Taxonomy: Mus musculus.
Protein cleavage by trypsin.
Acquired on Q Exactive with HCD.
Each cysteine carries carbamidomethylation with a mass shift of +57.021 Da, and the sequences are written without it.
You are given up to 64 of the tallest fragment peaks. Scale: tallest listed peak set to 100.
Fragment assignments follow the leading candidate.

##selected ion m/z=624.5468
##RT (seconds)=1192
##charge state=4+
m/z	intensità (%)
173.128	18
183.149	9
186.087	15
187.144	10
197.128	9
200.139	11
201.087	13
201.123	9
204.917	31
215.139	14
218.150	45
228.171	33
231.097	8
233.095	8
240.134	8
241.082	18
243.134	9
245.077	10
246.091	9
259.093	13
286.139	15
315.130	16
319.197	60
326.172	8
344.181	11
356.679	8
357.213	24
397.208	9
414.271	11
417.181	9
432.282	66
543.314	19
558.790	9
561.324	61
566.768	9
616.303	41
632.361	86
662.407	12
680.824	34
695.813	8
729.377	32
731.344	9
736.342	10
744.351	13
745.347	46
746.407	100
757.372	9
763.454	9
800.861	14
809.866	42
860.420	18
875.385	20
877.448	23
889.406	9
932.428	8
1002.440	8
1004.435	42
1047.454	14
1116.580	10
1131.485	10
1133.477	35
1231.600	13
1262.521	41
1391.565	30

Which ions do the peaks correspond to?
218.150,y2
319.197,y3
432.282,y4
561.324,y5
632.361,y6
746.407,y7
877.448,y8
228.171,b2
357.213,b3
1116.580,b9
558.790,b9(2+)
1231.600,b10
616.303,b10(2+)
680.824,b11(2+)
745.347,b12(2+)
809.866,b13(2+)
875.385,b14(2+)
200.139,y2-H2O
201.123,y2-NH3
414.271,y4-H2O
543.314,y5-H2O
729.377,y7-NH3
860.420,y8-NH3
736.342,b12-H2O(2+)
800.861,b13-H2O(2+)
186.087,internal-NA
187.144,internal-LT-CO
197.128,internal-LT-H2O
201.087,internal-AE
215.139,internal-LT
231.097,internal-TE
233.095,internal-MT
241.082,internal-EE-H2O
243.134,internal-LE
245.077,internal-ED
246.091,internal-MN
259.093,internal-EE
315.130,internal-NAE
326.172,internal-ELT-H2O
344.181,internal-ELT

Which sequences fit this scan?
VKEMTERLEDEEEMNAELTAK (confidence 0.99)

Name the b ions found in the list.
b2, b3, b9, b10, b11, b12, b13 and b14.